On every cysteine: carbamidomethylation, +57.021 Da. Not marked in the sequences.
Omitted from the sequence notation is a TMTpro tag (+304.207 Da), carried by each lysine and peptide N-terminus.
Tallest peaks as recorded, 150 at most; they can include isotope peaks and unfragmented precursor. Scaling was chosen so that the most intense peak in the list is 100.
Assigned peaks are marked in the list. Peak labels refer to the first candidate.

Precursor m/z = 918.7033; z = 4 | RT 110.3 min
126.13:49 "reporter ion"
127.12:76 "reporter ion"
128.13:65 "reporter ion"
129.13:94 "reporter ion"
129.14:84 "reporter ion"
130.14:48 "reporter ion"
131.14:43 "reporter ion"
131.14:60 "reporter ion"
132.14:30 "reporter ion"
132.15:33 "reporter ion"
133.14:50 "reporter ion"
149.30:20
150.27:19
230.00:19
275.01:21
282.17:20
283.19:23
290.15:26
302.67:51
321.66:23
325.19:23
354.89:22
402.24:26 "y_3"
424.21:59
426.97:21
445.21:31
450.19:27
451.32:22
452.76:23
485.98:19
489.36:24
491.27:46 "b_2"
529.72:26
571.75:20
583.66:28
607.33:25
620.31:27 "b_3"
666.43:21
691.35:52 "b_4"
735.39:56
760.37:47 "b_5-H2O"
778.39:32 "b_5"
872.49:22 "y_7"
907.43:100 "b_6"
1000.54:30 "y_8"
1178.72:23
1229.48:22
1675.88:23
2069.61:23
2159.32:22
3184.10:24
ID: ADEASELACPT[Phospho]PKEDGLAQQQTQLNLR (very likely, 90%)
Error: -8.7 ppm
Bond coverage: 8 of 26
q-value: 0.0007
Observed mass: 3670.784 Da
Stretches of unproven order: A1-D2, L7-Q19, Q21-L24, N25-R27

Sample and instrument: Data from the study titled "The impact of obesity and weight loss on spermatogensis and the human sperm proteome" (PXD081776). The sample analysed here came from Homo sapiens. Protease used: trypsin. Run on Q Exactive, fragmented with HCD.